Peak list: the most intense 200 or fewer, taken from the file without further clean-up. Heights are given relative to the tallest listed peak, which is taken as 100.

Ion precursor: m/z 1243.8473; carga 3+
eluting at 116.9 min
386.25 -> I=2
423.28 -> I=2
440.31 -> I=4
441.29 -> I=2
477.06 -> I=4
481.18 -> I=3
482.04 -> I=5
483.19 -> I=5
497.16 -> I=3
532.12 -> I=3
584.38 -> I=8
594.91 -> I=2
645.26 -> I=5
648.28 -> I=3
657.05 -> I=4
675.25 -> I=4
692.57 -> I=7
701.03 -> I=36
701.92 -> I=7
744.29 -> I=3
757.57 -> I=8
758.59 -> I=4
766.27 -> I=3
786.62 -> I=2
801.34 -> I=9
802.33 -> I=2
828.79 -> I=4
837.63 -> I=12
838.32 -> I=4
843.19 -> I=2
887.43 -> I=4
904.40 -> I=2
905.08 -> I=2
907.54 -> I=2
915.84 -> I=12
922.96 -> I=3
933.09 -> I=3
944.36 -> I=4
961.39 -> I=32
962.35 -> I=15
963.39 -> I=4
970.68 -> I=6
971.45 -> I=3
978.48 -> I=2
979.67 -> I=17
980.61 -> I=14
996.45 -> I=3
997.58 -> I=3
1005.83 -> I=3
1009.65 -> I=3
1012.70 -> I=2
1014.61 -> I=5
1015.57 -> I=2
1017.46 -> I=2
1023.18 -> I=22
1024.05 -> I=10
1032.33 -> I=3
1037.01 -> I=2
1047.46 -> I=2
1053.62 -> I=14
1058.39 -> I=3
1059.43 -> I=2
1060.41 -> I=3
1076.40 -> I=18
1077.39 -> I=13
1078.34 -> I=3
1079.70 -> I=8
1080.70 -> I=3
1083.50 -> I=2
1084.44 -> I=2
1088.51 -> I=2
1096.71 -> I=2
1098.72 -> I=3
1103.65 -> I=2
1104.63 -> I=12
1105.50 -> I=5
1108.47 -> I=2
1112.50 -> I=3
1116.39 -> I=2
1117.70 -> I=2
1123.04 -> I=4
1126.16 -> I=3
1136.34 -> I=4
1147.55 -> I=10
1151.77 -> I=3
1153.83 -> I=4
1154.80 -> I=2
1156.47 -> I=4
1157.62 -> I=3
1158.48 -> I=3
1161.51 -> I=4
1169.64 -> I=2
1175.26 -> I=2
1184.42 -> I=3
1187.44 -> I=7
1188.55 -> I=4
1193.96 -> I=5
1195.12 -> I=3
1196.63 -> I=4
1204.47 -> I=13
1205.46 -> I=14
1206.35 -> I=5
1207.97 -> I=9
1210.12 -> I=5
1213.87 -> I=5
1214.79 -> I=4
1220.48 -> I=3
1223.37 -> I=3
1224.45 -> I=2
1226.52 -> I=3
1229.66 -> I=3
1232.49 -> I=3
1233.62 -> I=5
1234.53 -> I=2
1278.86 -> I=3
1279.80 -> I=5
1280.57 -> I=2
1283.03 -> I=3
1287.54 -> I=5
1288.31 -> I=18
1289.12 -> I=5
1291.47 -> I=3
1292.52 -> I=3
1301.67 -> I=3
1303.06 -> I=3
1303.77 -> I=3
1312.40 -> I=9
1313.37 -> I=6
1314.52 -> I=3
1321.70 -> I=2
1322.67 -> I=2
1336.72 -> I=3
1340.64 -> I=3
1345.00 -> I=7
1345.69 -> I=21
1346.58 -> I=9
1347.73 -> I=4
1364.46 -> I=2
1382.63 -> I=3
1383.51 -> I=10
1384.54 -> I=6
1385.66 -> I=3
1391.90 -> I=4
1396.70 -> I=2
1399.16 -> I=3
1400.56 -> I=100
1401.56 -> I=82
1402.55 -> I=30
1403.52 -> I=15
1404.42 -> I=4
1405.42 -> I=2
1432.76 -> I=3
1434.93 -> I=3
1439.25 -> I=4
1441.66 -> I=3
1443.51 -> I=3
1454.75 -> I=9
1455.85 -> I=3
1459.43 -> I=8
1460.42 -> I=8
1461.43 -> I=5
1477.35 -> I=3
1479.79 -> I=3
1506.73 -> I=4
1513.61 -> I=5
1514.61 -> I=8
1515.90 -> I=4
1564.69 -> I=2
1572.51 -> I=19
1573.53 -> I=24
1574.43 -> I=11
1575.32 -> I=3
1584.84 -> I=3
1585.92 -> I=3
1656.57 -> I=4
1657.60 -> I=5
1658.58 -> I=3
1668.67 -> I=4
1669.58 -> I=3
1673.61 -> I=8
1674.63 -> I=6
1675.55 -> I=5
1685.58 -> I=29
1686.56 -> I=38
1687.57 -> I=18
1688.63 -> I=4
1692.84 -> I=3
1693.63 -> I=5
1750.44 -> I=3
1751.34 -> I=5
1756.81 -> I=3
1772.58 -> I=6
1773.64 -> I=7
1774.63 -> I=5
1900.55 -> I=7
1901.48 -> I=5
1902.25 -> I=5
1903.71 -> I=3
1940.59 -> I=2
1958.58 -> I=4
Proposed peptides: {"C(+39.99)FEGC(+57.02)EC(+57.02)DDRFLLSQGVC(+57.02)IPVQDC(+57.02)GC(+57.02)THNGR": 0.65, "another sequence or form": 0.35}
Neutral mass: 3728.520 Da
Assignments: 477.06 (b4+), 483.19 (y4+), 584.38 (y5+), 701.03 (y12++), 744.29 (y6+), 766.27 (b6+), 801.34 (y7+), 802.33 (y7+ isotope), 837.63 (y14++), 915.84 (y16++), 961.39 (y8+), 962.35 (y8+ isotope), 979.67 (y17++ or b16++), 1023.18 (y18++ or b8-H2O+), 1058.39 (y9-H2O+), 1059.43 (y9-H2O+ isotope), 1076.40 (y9+), 1077.39 (y9+ isotope), 1079.70 (y19++), 1204.47 (y10+), 1205.46 (b20-NH3++ or b20-H2O++), 1312.40 (b10+), 1313.37 (b10+ isotope), 1383.51 (y12-NH3+), 1384.54 (y12-NH3+ isotope), 1400.56 (y12+), 1401.56 (y12+ isotope), 1459.43 (b11+), 1460.42 (b11+ isotope), 1513.61 (y13+), 1572.51 (b12+), 1573.53 (b26++), 1673.61 (y14+), 1674.63 (y14+ isotope), 1685.58 (b13+)

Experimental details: The sample derives from Homo sapiens. The sample: method: Orbitrap Fusion Lumos, trypsin digest, CID. The enzyme used for digestion was trypsin. Fragmentation was carried out by CID. Fragment m/z values are accurate only to about 0.5.